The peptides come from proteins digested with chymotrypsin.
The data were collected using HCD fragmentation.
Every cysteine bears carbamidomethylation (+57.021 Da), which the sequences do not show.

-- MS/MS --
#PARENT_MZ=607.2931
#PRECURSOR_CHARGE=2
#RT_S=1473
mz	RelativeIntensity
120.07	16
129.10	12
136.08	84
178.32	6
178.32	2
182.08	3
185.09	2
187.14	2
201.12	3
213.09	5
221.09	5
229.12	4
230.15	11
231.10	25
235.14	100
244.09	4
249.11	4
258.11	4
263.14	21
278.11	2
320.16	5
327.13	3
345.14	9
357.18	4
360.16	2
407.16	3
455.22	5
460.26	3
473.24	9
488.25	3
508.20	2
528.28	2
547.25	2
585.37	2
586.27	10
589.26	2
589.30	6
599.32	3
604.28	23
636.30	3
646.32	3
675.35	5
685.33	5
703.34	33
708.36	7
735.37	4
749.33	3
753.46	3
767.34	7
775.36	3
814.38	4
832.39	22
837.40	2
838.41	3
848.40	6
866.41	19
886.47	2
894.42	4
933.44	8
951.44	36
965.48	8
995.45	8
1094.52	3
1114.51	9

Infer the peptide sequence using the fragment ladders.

The uncharged mass of the precursor at m/z 607.2931 (2+) is 1212.572 Da.

Beginning at water plus a proton (19.018), read the y ions from the C-terminus:
y1 120.07: +101.05 = T
y2 249.11: +129.04 = E
y? 708.36: +459.25 = a gap that this step does not resolve
y? 837.40: +129.04 = E
y? 894.42: +57.02 = G
y? 951.44: +57.02 = G
y? 1114.51: +163.07 = Y
Mass difference, last y ion to MH+: 99.07 = V

b series from the N-terminal end, starting value H+ (1.007):
b2 263.14: +262.13 = perhaps V + Y (order unknown)
b3 320.16: +57.02 = G
b? 735.37: +415.21 = a gap that this step does not resolve
b? 866.41: +131.04 = M
b? 965.48: +99.07 = V
b? 1094.52: +129.04 = E
(MH+ - H2O) less the final b ion: 101.05 = T

Given the precursor mass, the b ion at 735.37 and the y ion at 708.36 break bonds that are 229.14 apart: perhaps K + T (order unknown)

These singly charged ions give only part of the sequence: VYGGE[gap 229.14]MVET.

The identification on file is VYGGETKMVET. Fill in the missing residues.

Gap 229.14 -> TK (229.143)
The whole peptide comes to 1212.570 Da, against 1212.572 measured.

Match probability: 99%
What each peak is:
a2	235.14
imm. Y	136.08
y9	951.44
y2-H2O	231.10
b2	263.14
b8	866.41
y1	120.07
int TK	230.15
int GGET	345.14
y10	1114.51
b9	965.48
y9-H2O	933.44
y6	708.36
y5-H2O	589.30
b8-H2O	848.40
b3	320.16
int YG	221.09
y8	894.42
y2	249.11
int VE	229.12
b7	735.37
int GGE	244.09
int KMVE	488.25
int TKMV	460.26
int VE-CO	201.12
int YGGE	407.16
b10	1094.52
a8	838.41
y7	837.40
int MVE	360.16
b6-H2O	589.26
int YGG	278.11